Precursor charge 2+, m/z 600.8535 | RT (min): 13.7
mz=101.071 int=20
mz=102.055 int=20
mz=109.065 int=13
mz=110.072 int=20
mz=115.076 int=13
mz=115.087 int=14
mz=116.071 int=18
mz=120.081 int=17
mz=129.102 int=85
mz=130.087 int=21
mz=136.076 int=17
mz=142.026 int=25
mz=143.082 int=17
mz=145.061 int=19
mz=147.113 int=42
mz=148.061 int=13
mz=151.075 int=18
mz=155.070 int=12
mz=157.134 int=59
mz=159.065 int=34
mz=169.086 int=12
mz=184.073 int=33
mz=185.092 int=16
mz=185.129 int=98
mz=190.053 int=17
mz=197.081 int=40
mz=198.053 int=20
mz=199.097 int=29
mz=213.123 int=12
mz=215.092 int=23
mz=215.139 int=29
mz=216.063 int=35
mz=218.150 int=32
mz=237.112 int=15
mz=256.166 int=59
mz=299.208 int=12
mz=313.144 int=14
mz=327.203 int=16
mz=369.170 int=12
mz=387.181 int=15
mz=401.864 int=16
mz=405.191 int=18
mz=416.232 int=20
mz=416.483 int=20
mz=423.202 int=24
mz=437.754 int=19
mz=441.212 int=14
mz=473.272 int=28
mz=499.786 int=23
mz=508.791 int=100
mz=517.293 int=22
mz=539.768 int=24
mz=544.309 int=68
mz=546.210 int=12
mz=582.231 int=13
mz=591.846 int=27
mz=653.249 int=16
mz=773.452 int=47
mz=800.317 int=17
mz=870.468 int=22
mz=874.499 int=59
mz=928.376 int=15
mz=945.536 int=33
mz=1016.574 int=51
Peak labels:
  147.11 y1 +K
  218.15 y2 +A
  773.45 y7
  874.50 y8 +T
  437.75 y8 2+
  945.54 y9 +A
  473.27 y9 2+
  1016.57 y10 +A
  508.79 y10 2+
  544.31 y11 2+ +A
  185.13 b2 +LA
  256.17 b3 +A
  327.20 b4 +A
  870.47 b9
  129.10 y1-H2O
  130.09 y1-NH3
  499.79 y10-H2O 2+
  157.13 a2
  299.21 a4
  591.85 precursor-H2O 2+
  115.09 internal AA-CO
  143.08 internal AA
  101.07 imm. Q
  102.06 imm. E
Likeliest peptide: LAAATGKQELAK - almost certain, 99%
Mods: none
Elemental formula: C52H93N15O17
Bonds covered: 8 of 11
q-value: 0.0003
Taxon: Mus musculus
Precursor neutral mass: 1199.692 Da
Residues whose order the peaks leave open: G6-E9

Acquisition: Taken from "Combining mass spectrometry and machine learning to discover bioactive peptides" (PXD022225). Derived from Mus musculus. Conditions of this sample: material: brain; strain: C57BL/KS; genotype: Lepr db/+; health: lean control; time: age 15 weeks. No protease was added before measurement. Which fragmentation method? HCD.